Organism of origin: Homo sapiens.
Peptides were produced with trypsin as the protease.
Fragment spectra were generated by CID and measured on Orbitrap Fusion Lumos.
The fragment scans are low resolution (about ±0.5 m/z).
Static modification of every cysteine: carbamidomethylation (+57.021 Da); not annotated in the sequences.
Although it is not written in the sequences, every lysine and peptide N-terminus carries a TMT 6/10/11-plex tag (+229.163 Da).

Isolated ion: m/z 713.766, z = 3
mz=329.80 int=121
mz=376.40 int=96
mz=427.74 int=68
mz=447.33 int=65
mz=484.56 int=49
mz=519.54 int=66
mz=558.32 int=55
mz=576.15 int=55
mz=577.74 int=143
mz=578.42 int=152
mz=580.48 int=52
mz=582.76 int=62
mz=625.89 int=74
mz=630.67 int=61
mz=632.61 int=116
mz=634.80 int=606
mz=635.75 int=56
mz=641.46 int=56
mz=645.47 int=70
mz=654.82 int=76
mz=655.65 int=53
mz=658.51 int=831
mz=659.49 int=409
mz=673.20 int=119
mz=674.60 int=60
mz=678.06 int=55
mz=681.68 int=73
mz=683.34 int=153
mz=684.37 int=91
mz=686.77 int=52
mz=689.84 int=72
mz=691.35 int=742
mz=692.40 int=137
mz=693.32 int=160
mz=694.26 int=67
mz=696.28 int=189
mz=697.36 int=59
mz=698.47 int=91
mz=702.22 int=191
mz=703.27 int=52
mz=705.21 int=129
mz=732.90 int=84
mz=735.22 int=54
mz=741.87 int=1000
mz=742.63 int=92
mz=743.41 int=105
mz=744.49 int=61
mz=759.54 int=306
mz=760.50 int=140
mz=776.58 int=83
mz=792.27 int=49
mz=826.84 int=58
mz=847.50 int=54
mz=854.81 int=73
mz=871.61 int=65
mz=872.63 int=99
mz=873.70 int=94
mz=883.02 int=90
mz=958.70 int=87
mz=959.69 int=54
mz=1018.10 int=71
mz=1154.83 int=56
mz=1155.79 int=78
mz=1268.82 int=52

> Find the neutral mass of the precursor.
Multiplying (m/z − 1.00728) by 3 gives a neutral mass of 2138.276 Da.

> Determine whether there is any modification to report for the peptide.
No.

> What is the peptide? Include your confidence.
IAQLSESPVILTPNAK
Est. probability: 0.99

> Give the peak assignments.
y1+ +K at 376.40, y2+ +A at 447.33, y4+ +PN at 658.51, y4++ at 329.80, y5+ +T at 759.54, y6+ +L at 872.63, y10+ at 1268.82, y12++ +SE at 743.41, b6+ at 871.61, b7+ +S at 958.70, b9+ +PV at 1154.83, b9++ at 577.74, b11++ +IL at 691.35, b12++ +T at 741.87, y4-NH3+ at 641.46, b10++ or y10++ at 634.80, y4+ iso1 at 659.49, y5+ iso1 at 760.50, b7+ iso1 at 959.69

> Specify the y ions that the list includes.
y1, y2, y4, y5, y6, y10 and y12.

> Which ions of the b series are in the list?
b6, b7, b9, b11 and b12.

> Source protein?
Rho GTPase-activating protein 11A (ARHGAP11A, Q6P4F7), residues 312 to 327.